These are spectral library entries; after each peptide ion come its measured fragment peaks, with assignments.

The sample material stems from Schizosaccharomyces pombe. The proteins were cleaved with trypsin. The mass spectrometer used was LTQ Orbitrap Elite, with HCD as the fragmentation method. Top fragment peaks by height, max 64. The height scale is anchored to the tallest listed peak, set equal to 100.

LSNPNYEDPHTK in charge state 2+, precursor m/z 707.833
124.291	6	?
125.833	6	?
125.911	8	?
126.294	5	?
127.091	6	?
139.379	5	?
167.259	7	?
172.971	7	?
201.124	11	b2
212.103	7	int NP
213.874	7	?
222.779	6	?
237.685	7	?
260.471	7	?
289.854	7	?
297.157	19	b3-H2O
315.168	17	b3
339.163	6	?
371.102	7	?
371.683	7	?
373.208	40	?
457.469	8	?
482.270	71	y4
541.751	8	y9-H2O²⁺
550.754	89	y9²⁺
551.966	8	?
599.264	16	y10-NH3²⁺
607.775	29	y10²⁺
619.232	16	int PNYED
651.288	11	y11²⁺
690.200	8	?
690.324	18	?
698.705	14	?
698.828	24	p-H2O²⁺
699.321	27	p-NH3²⁺
702.365	13	?
726.332	13	y6
798.989	9	?
828.735	11	?
889.398	15	y7
896.966	8	?
920.639	11	?
933.393	15	b8
1003.438	13	y8
1100.494	100	y9
1213.979	9	?
Reliability: 99%

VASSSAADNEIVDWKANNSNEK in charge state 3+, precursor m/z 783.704
121.109	4	?
121.165	5	?
129.102	4	y1-H2O
143.118	46	a2
147.077	4	int SS-CO
157.061	3	int SS-H2O
159.076	5	int AS
171.113	76	b2
175.071	7	int SS
228.098	3	?
240.134	4	b3-H2O
244.092	6	int NE
258.145	20	b3
309.158	3	?
315.130	6	?
327.166	13	b4-H2O
345.178	3	b4
386.168	4	?
396.190	5	?
404.176	4	?
414.200	7	b5-H2O
432.211	3	b5
467.226	3	?
485.240	4	b6-H2O
503.245	4	b6
545.769	7	y9²⁺
603.278	6	y10²⁺
652.816	7	y11²⁺
662.874	3	?
662.977	7	?
668.984	3	?
692.322	5	?
705.311	5	y6
709.354	6	y12²⁺
714.998	12	?
720.999	3	?
721.332	7	?
726.998	9	y20³⁺
744.681	4	?
745.004	8	?
771.699	8	?
773.875	3	y13²⁺
776.356	10	y7
777.699	24	p-H2O³⁺
830.896	12	y14²⁺
888.414	29	y15²⁺
904.450	5	y8
915.398	4	?
923.932	59	y16²⁺
959.451	51	y17²⁺
993.969	4	y18-H2O²⁺
994.452	5	y18-NH3²⁺
1002.965	49	y18²⁺
1037.474	3	b20²⁺
1046.481	34	y19²⁺
1072.487	5	?
1080.992	7	y20-H2O²⁺
1089.999	100	y20²⁺
1091.524	6	?
1117.015	4	y21-NH3²⁺
1125.518	27	y21²⁺
1205.544	8	y10
1304.621	7	y11
1417.694	3	y12
Reliability: 99%

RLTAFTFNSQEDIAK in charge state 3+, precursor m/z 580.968
120.081	100	immonium F
129.102	7	y1-H2O
142.122	7	?
143.081	14	?
143.117	9	?
147.112	14	y1
169.133	8	?
187.144	36	int LT-CO
197.129	20	int LT-H2O
215.139	33	int LT
218.149	11	y2
221.128	9	?
268.165	15	?
320.159	8	int TAF
333.190	12	?
336.694	11	b6-H2O²⁺
374.250	9	?
395.698	7	y7²⁺
396.231	7	?
410.230	7	b7-H2O²⁺
442.276	17	b4
443.715	10	y8-H2O²⁺
444.206	9	y8-NH3²⁺
446.261	8	y4
448.215	12	?
503.584	7	?
511.262	7	b9-NH3²⁺
530.769	9	?
547.285	17	?
569.284	11	?
574.966	18	p-H2O³⁺
575.301	41	y5
589.346	49	b5
604.307	15	?
646.357	8	?
654.829	37	?
660.366	11	?
672.380	32	b6-H2O
686.329	8	y6-NH3
690.393	61	b6
696.827	7	b12-H2O²⁺
703.366	16	y6
719.845	8	?
728.364	37	?
728.857	21	?
731.396	8	?
754.869	9	?
763.883	90	?
789.403	7	?
790.396	36	y7
814.407	34	?
814.906	47	?
837.460	26	b7
886.428	12	y8-H2O
887.406	22	y8-NH3
903.447	9	?
904.435	47	y8
946.485	9	?
1018.472	12	?
1019.489	16	?
1034.467	11	y9-NH3
1051.491	11	y9
1060.522	8	?
1061.528	8	?
Reliability: 99%

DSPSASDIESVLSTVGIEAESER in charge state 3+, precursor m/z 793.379
175.071	8	a2
203.067	9	b2
238.118	3	?
277.118	6	?
282.108	4	b3-H2O
284.161	3	?
387.149	3	b4
391.195	8	y3
417.203	4	y7²⁺
434.704	6	?
440.175	10	b5-H2O
443.709	6	?
458.187	8	b5
495.249	4	y9²⁺
500.252	11	?
520.239	7	y4
535.733	4	?
543.773	3	?
545.220	5	b6
576.284	8	?
576.779	4	?
585.288	6	?
591.273	20	y5
601.284	8	?
634.819	12	?
635.790	3	?
660.240	4	b7
662.306	3	?
677.311	7	?
686.315	3	?
700.313	5	?
714.026	5	?
714.352	13	?
720.316	33	y6
736.347	5	?
764.350	6	?
769.336	3	?
773.339	7	b8
781.704	3	?
833.400	20	y7
834.392	7	?
868.396	4	?
872.406	6	y8-H2O
876.433	5	?
877.435	5	?
886.411	8	?
890.421	100	y8
902.364	5	b9
971.393	4	b10-H2O
989.503	18	y9
999.490	3	?
1047.556	5	?
1070.463	11	b11-H2O
1088.486	12	b11
1089.034	7	?
1089.464	5	?
1090.538	9	y10
1141.525	5	?
1142.544	5	?
1169.545	5	?
1177.567	19	y11
1201.536	5	?
1290.655	6	y12
1353.593	3	?
Reliability: 99%